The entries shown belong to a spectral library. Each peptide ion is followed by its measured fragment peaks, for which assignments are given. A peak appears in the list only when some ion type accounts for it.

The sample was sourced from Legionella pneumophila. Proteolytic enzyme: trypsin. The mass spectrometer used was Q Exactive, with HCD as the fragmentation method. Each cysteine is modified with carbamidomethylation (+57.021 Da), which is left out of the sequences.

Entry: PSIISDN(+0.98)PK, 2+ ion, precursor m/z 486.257
101.1079 / 15 = K immonium,
129.1024 / 325 = y1-H2O+,
130.0864 / 53 = y1-NH3+,
147.1129 / 179 = y1+,
157.0972 / 155 = a2+,
167.0816 / 113 = b2-H2O+,
173.1287 / 42 = int SI-CO,
183.1129 / 14 = int SI-H2O,
185.0922 / 214 = b2+,
199.1806 / 101 = int II-CO,
201.1234 / 61 = int SI,
226.1550 / 130 = y2-H2O+,
227.1755 / 65 = int II,
244.1656 / 999 = y2+,
270.1812 / 13 = a3+,
280.1655 / 146 = b3-H2O+,
298.1761 / 221 = b3+,
359.1928 / 41 = y3+,
383.2652 / 55 = a4+,
411.2602 / 69 = b4+,
431.1772 / 48 = int ISDN(+0.98),
561.2519 / 108 = y5+,
674.3362 / 115 = y6+,
710.3376 / 13 = b7-H2O+,
728.3463 / 111 = b7+,
787.4211 / 100 = y7+,
857.4194 / 34 = y8-NH3+,
874.4521 / 191 = y8+
Reliability: 99%

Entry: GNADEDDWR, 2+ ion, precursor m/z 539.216
102.0554 / 18 = E immonium,
144.0768 / 57 = a2+,
155.0452 / 272 = b2-NH3+,
158.0925 / 80 = y1-NH3+,
159.0766 / 34 = int AD-CO,
159.0915 / 17 = W immonium,
172.0718 / 940 = b2+,
175.1191 / 259 = y1+,
186.0874 / 27 = int NA,
187.0714 / 57 = int AD,
226.0824 / 208 = b3-NH3+,
243.1086 / 125 = b3+,
245.0767 / 24 = int DE,
341.1090 / 111 = b4-NH3+,
344.1714 / 25 = y2-NH3+,
361.1983 / 999 = y2+,
476.2256 / 211 = y3+,
591.2524 / 255 = y4+,
702.2854 / 119 = y5-H2O+,
720.2957 / 562 = y5+,
817.3110 / 26 = y6-H2O+,
835.3218 / 574 = y6+,
888.3514 / 14 = y7-H2O+,
906.3597 / 419 = y7+
Reliability: 99%

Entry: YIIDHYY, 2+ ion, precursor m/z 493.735
110.0717 / 150 = H immonium,
136.0758 / 999 = Y immonium,
182.0813 / 23 = y1+,
199.1806 / 24 = int II-CO,
225.0981 / 18 = int DH-CO,
227.1753 / 11 = int II,
249.1598 / 679 = a2+,
253.0931 / 111 = int DH,
273.1345 / 40 = int HY-CO,
277.1546 / 85 = b2+,
301.1294 / 93 = int HY,
345.1446 / 41 = y2+,
366.1771 / 380 = int IDH,
416.1564 / 66 = int DHY,
479.2615 / 31 = int IIDH,
482.2036 / 122 = y3+,
529.2407 / 138 = int IDHY,
579.2204 / 15 = y4-H2O+,
597.2307 / 78 = y4+,
614.3298 / 30 = a5+,
642.3250 / 42 = b5+,
692.3043 / 39 = y5-H2O+,
710.3149 / 202 = y5+,
823.3989 / 53 = y6+
Reliability: 99%

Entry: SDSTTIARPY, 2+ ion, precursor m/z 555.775
136.0756 / 56 = Y immonium,
175.0714 / 274 = a2+,
203.0664 / 577 = b2+,
279.1339 / 283 = y2+,
290.0982 / 58 = b3+,
373.1356 / 110 = b4-H2O+,
435.2349 / 91 = y3+,
474.1829 / 73 = b5-H2O+,
506.2728 / 999 = y4+,
619.3569 / 576 = y5+,
720.4057 / 603 = y6+,
821.4527 / 115 = y7+,
832.4161 / 231 = b8+,
908.4844 / 294 = y8+
Reliability: 99%

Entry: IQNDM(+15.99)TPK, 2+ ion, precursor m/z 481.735
101.0714 / 67 = Q immonium,
129.1024 / 999 = y1-H2O+,
130.0864 / 85 = y1-NH3+,
147.1130 / 170 = y1+,
214.1551 / 28 = a2+,
225.1233 / 267 = b2-NH3+,
226.1551 / 102 = y2-H2O+,
242.1499 / 398 = b2+,
244.1657 / 410 = y2+,
345.2137 / 113 = y3+,
416.1870 / 117 = y7-H2O++,
428.2504 / 74 = y4-CH4SO+,
474.2379 / 24 = y4-H2O+,
478.1602 / 82 = int NDM(+15.99)T,
492.2482 / 190 = y4+,
543.2784 / 26 = y5-CH4SO+,
607.2756 / 133 = y5+,
657.3209 / 436 = y6-CH4SO+,
703.3083 / 63 = y6-H2O+,
704.2911 / 28 = y6-NH3+,
721.3171 / 896 = y6+,
785.3793 / 74 = y7-CH4SO+,
831.3682 / 33 = y7-H2O+,
832.3502 / 234 = y7-NH3+,
849.3779 / 261 = y7+
Reliability: 99%

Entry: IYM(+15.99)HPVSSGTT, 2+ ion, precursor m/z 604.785
102.0555 / 219 = y1-H2O+,
110.0717 / 400 = H immonium,
120.0658 / 999 = y1+,
136.0758 / 487 = Y immonium,
203.1027 / 390 = y2-H2O+,
221.1132 / 334 = y2+,
228.0979 / 47 = int SGT-H2O,
246.1083 / 69 = int SGT,
249.1598 / 460 = a2+,
260.1239 / 250 = y3-H2O+,
277.1545 / 220 = b2+,
284.1604 / 82 = int PVS,
333.1406 / 94 = int SSGT,
334.1876 / 77 = int HPV,
347.1557 / 85 = y4-H2O+,
424.1898 / 284 = b3+,
434.1881 / 129 = y5-H2O+,
448.1652 / 114 = int YM(+15.99)H,
497.2508 / 127 = b4-CH4SO+,
533.2546 / 363 = y6-H2O+,
539.2371 / 100 = y10-H2O++,
561.2491 / 383 = b4+,
595.7790 / 114 = precursor-H2O++,
630.3097 / 181 = y7-H2O+,
648.3196 / 160 = y7+,
693.3735 / 80 = b6-CH4SO+,
729.3758 / 79 = a6+,
757.3701 / 298 = b6+,
767.3683 / 92 = y8-H2O+,
826.3893 / 134 = b7-H2O+,
844.4064 / 169 = b7+,
914.4042 / 90 = y9-H2O+,
931.4346 / 89 = b8+,
932.4141 / 83 = y9+,
970.4449 / 167 = b9-H2O+,
988.4568 / 344 = b9+,
1071.4916 / 141 = b10-H2O+,
1095.4797 / 71 = y10+
Reliability: 99%